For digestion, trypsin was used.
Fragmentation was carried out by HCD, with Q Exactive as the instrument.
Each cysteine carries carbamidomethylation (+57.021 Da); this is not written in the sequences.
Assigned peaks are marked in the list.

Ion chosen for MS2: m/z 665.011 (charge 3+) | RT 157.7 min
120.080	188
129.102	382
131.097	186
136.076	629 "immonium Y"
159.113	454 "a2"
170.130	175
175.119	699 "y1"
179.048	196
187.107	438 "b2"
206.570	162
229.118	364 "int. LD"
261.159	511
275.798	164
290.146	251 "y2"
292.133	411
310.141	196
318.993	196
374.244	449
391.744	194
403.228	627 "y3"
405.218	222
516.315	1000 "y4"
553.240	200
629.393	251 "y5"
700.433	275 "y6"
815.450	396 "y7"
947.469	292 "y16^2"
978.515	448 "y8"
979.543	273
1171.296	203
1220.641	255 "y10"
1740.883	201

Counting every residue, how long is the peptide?
A total of 17 residues.

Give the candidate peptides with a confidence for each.
VSDDDKLIEYDALLLDR (99%)